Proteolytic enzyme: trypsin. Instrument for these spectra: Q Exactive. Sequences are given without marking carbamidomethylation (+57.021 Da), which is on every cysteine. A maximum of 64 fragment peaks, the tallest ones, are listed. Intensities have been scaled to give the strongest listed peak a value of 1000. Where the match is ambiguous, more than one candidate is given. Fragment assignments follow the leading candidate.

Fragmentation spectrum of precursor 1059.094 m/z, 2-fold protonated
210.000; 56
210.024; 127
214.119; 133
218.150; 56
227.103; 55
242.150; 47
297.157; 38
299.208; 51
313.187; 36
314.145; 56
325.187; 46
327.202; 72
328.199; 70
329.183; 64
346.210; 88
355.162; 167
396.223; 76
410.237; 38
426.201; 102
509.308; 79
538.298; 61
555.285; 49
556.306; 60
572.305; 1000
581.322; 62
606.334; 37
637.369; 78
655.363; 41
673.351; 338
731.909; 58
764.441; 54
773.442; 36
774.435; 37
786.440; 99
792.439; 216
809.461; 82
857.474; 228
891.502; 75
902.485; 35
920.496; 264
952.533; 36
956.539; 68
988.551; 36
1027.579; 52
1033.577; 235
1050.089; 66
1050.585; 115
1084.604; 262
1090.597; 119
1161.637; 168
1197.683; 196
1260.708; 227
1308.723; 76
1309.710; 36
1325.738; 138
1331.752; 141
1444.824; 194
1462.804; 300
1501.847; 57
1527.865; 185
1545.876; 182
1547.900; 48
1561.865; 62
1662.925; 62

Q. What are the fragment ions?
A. 218.150 -> y2 | 346.210 -> y3 | 572.305 -> y5 | 673.351 -> y6 | 786.440 -> y7 | 857.474 -> y8 | 956.539 -> y9 | 1027.579 -> y10 | 1084.604 -> y11 | 1197.683 -> y12 | 1325.738 -> y13 | 1462.804 -> y14 | 731.909 -> y14++ | 1561.865 -> y15 | 1662.925 -> y16 | 952.533 -> y18++ | 214.119 -> b3 | 327.202 -> b4 | 556.306 -> b6 | 792.439 -> b8 | 920.496 -> b9 | 1033.577 -> b10 | 1090.597 -> b11 | 1161.637 -> b12 | 581.322 -> b12++ | 1260.708 -> b13 | 1331.752 -> b14 | 1444.824 -> b15 | 1545.876 -> b16 | 773.442 -> b16++ | 328.199 -> y3-H2O | 329.183 -> y3-NH3 | 555.285 -> y5-NH3 | 1308.723 -> y13-NH3 | 538.298 -> b6-H2O | 637.369 -> b7-H2O | 774.435 -> b8-H2O | 902.485 -> b9-H2O | 1527.865 -> b16-H2O | 764.441 -> b16-H2O++ | 299.208 -> a4 | 1050.089 -> parent-H2O++ | 1050.585 -> parent-NH3++ | 227.103 -> int(PE) | 242.150 -> int(LQ) | 313.187 -> int(ALQ) | 355.162 -> int(PEQ) | 426.201 -> int(PEQA)

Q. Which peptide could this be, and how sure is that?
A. AAALQTVHQLGAVALTPEQAK - 0.99

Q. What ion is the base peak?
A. The peak at m/z 572.305 belongs to y5, i.e. the last 5 residues (PEQAK), charge 1+.

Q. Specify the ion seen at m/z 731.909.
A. Peak m/z 731.909 -> y14++: the last 14 residues (HQLGAVALTPEQAK), charge 2+.